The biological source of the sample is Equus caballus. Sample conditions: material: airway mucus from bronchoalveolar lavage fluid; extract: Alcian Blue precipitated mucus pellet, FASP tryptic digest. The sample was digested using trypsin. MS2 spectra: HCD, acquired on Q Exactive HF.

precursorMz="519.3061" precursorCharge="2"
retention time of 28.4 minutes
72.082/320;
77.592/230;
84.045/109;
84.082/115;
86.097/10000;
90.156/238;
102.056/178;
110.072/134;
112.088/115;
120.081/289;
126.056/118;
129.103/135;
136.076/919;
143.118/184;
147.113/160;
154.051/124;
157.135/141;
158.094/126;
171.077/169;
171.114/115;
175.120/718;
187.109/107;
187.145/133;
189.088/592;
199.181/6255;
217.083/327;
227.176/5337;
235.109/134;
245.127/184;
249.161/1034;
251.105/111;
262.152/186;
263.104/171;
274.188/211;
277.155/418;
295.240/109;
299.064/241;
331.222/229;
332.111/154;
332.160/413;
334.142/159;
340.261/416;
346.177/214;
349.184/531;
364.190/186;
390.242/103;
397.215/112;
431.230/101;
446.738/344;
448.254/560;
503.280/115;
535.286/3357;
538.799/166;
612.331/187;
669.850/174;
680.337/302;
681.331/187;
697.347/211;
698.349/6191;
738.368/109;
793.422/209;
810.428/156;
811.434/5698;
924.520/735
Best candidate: LLIYSVSSR
Conf.: 0.99
Calculated monoisotopic mass: 1036.5917 Da
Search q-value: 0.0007
Protein match: Ig-like domain-containing protein (F6Z4A7)
Residues: 128-136
Measured neutral mass: 1036.598 Da
Assignments:
72.082/320 = immonium V;
77.592/230 = none;
84.045/109 = none;
84.082/115 = none;
86.097/10000 = immonium L/I;
90.156/238 = none;
102.056/178 = none;
110.072/134 = none;
112.088/115 = immonium R-NH3;
120.081/289 = none;
126.056/118 = none;
129.103/135 = none;
136.076/919 = immonium Y;
143.118/184 = none;
147.113/160 = none;
154.051/124 = none;
157.135/141 = none;
158.094/126 = y1-NH3;
171.077/169 = none;
171.114/115 = none;
175.120/718 = y1;
187.109/107 = int. SV;
187.145/133 = none;
189.088/592 = none;
199.181/6255 = a2;
217.083/327 = none;
227.176/5337 = b2;
235.109/134 = none;
245.127/184 = y2-NH3;
249.161/1034 = int. IY-CO;
251.105/111 = int. YS;
262.152/186 = y2;
263.104/171 = none;
274.188/211 = none;
277.155/418 = int. IY;
295.240/109 = none;
299.064/241 = none;
331.222/229 = none;
332.111/154 = none;
332.160/413 = y3-NH3;
334.142/159 = none;
340.261/416 = b3;
346.177/214 = int. IYS-H2O;
349.184/531 = y3;
364.190/186 = int. IYS;
390.242/103 = int. LIY;
397.215/112 = y7-H2O++;
431.230/101 = y4-NH3;
446.738/344 = none;
448.254/560 = y4;
503.280/115 = none;
535.286/3357 = y5;
538.799/166 = none;
612.331/187 = none;
669.850/174 = none;
680.337/302 = y6-H2O;
681.331/187 = none;
697.347/211 = none;
698.349/6191 = y6;
738.368/109 = none;
793.422/209 = y7-H2O;
810.428/156 = none;
811.434/5698 = y7;
924.520/735 = y8